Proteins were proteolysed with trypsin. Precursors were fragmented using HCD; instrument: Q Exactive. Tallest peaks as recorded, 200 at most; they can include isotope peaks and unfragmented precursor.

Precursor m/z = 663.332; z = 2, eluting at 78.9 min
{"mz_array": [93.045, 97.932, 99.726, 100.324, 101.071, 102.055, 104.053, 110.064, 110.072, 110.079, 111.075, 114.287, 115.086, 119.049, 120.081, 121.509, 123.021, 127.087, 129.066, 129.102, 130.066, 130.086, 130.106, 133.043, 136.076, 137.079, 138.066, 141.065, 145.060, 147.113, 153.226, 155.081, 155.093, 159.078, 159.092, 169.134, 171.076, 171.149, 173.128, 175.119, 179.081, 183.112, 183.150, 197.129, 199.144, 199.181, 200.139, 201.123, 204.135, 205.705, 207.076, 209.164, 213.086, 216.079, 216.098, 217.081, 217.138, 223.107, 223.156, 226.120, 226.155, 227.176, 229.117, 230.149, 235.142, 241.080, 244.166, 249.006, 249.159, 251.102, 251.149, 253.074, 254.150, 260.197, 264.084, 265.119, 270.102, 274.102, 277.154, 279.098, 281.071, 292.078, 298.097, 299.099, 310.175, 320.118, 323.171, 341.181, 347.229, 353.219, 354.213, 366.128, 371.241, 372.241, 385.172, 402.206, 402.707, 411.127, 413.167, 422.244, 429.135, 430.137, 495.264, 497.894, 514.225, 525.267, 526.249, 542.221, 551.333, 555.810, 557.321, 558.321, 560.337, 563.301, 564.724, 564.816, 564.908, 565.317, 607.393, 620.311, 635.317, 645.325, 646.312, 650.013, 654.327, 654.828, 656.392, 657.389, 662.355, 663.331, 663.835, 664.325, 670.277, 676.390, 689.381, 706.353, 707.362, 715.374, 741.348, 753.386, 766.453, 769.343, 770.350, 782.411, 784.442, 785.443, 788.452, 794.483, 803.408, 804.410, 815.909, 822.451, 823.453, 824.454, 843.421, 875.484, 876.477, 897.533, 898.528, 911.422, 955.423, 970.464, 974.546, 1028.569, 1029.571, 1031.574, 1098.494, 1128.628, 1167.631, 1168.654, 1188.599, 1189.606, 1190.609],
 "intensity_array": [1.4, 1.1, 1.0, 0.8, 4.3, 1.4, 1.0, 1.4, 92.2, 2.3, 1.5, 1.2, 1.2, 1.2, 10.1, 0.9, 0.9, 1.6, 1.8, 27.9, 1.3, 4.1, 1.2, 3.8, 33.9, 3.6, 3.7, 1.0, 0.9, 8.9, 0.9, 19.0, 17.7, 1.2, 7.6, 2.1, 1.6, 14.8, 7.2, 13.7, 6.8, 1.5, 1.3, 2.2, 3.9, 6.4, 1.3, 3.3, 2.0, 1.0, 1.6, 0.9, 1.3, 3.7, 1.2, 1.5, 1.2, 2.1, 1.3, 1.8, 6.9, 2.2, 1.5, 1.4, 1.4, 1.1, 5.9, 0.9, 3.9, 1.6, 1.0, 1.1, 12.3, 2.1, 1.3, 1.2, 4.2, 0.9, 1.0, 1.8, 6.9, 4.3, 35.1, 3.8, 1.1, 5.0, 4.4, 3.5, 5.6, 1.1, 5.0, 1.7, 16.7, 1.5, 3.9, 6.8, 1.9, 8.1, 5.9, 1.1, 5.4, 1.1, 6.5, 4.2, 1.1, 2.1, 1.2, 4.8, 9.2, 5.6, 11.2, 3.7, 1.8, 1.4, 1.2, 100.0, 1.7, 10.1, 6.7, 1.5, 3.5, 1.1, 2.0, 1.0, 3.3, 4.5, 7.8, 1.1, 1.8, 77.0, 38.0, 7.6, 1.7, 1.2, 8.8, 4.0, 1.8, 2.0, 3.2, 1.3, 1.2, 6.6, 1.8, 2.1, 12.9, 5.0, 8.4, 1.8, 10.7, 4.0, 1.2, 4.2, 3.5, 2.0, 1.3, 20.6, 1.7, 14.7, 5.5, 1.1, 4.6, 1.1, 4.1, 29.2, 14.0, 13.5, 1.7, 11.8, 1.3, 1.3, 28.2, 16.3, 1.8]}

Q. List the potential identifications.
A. {"HC(+57.02)MLQVWPVR": "confident, 99%"}

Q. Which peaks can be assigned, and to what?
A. 110.072 imm. H, 663.331 precursor²⁺, 663.835 precursor²⁺+i, 298.097 b(2), 1028.569 y(8), 1188.599 y(9), 371.241 y(3), 1189.606 y(9)+i, 897.533 y(7), 1029.571 y(8)+i, 175.119 y(1), 784.442 y(6), 557.321 y(4), 411.127 b(3)-H2O, 656.392 y(5), 159.092 imm. W, 769.343 b(6), 429.135 b(3), 785.443 y(6)+i, 354.213 y(3)-NH3, 542.221 b(4), 955.423 b(7), 654.828 precursor-NH3²⁺, 101.071 imm. Q, 270.102 a(2), 385.172 b(6)²⁺, 133.043 imm. C(cam), 299.099 b(2)+i, 558.321 y(4)+i, 654.327 precursor-H2O²⁺, 741.348 a(6), 770.350 b(6)+i, 1190.609 y(9)+2i, 670.277 b(5), 372.241 y(3)+i, 111.075 imm. H+i, 430.137 b(3)+i, 657.389 y(5)+i, 514.225 a(4), 104.053 imm. M
Probable second peptide in the scan: VVPGVSVENVSLK (2+, m/z 663.88): 147.113 y(1), 199.144 b(2), 260.197 y(2), 347.229 y(3), 353.219 b(4), 560.337 y(5), 689.381 y(6), 788.452 y(7), 875.484 y(8), 974.546 y(9), 1031.574 y(10), 1128.628 y(11)